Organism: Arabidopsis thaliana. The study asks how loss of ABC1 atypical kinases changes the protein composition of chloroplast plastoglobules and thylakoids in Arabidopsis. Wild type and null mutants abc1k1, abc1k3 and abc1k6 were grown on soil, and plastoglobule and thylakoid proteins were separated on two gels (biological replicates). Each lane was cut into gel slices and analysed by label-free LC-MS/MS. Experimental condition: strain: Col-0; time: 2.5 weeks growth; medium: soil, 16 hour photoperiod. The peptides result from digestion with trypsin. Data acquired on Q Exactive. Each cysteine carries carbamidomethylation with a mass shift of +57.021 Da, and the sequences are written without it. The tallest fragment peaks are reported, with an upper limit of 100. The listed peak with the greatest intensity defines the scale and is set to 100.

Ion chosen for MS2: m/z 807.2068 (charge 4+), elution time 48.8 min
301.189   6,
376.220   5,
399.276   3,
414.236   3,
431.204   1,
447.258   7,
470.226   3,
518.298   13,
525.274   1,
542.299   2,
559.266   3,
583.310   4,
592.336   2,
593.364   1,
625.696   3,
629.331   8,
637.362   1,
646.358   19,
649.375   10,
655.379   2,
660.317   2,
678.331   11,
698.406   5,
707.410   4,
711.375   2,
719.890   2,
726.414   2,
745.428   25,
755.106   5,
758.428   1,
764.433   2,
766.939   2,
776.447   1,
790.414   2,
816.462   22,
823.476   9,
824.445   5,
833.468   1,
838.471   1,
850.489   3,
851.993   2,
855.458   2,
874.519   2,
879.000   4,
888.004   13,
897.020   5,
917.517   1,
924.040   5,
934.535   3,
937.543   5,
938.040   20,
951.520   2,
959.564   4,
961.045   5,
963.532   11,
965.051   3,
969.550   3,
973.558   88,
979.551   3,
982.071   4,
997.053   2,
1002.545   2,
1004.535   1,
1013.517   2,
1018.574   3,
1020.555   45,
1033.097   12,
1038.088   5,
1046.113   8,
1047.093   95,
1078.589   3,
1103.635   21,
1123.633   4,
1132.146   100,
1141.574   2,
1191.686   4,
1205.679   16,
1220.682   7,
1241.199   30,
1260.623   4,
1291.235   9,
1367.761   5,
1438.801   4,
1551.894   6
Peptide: TAQLQLAEIKHARLAMVAFLGFAVQAAATGK (high, 99%)
Theoretical neutral mass: 3224.7856 Da
Share of listed intensity explained: 74%
Backbone bonds with an ion: 18 of 30
What each peak is: y4 at 376.22, y5 at 447.26, y6 at 518.30, y7 at 646.36, y8 at 745.43, y9 at 816.46, y10 at 963.53, y11 at 1020.56, y20++ at 997.05, y29+++ at 1018.57, b4 at 414.24, b5 at 542.30, b6 at 655.38, b7 at 726.41, b8 at 855.46, b17++ at 938.04, b17+++ at 625.70, b18++ at 973.56, b18+++ at 649.38, b19++ at 1047.09, b20++ at 1103.64, b21++ at 1132.15, b21+++ at 755.11, b22++ at 1205.68, b23++ at 1241.20, y7-NH3 at 629.33, y11-H2O at 1002.55, b5-NH3 at 525.27, b6-H2O at 637.36, b9-NH3 at 951.52, b18-NH3++ at 965.05, b19-H2O++ at 1038.09, b21-NH3++ at 1123.63